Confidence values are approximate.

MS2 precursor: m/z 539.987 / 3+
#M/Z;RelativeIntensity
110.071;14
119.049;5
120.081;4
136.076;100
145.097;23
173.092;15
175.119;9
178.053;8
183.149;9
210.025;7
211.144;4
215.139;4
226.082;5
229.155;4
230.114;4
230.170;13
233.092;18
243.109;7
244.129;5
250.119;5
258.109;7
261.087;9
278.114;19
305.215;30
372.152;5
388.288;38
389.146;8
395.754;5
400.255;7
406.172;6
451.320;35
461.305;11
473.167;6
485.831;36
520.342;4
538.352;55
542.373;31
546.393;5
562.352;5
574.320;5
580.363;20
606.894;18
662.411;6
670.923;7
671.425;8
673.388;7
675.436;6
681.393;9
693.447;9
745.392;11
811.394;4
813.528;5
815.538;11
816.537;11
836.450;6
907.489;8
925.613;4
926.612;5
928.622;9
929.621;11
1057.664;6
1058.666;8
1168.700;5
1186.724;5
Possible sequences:
1. YNQELK(+304.21)SK(+304.21): 99%
Modifications: a TMTpro tag on K6 and a TMTpro tag on K8 | Share of listed intensity explained: 52% | Bonds covered: 6 of 7 | Protein: Mitochondrial pyruvate carrier 2 (Mpc2, Q9D023) | Protein positions: 117-124 | Species: Mus musculus | Neutral mass: 1616.939 Da
Matched peaks: 136.076 -> imm Y, 230.114 -> internal-QE-CO, 243.109 -> internal-NQ, 250.119 -> a2, 258.109 -> internal-QE, 261.087 -> b2-NH3, 278.114 -> b2, 305.215 -> intact tag, 372.152 -> internal-NQE, 389.146 -> b3-NH3, 406.172 -> b3, 451.320 -> y1, 485.831 -> y3²⁺, 520.342 -> y2-H2O, 538.352 -> y2, 542.373 -> y4²⁺, 546.393 -> internal-LK(+304.21), 606.894 -> y5²⁺, 662.411 -> y6-NH3²⁺, 670.923 -> y6²⁺, 671.425 -> y6²⁺+i, 675.436 -> internal-ELK(+304.21)

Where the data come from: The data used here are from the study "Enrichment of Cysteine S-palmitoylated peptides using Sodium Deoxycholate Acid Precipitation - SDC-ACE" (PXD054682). The study covers Acyrthosiphon pisum and Mus musculus. The sample: material: tissue membrane protein fraction (pooled TMT mix of six tissues); tmt channels: kidney, heart, brain, liver, brown adipose tissue, white adipose tissue (2 replicates each), tissue mixture; extract: SDC-ACE enriched de-palmitoylated peptides; method: TMTpro labelling, high pH RP fractionation, Orbitrap Exploris 480, HCD; fraction: high pH fraction 04. The sample was digested using trypsin. The peptide ions were fragmented by HCD.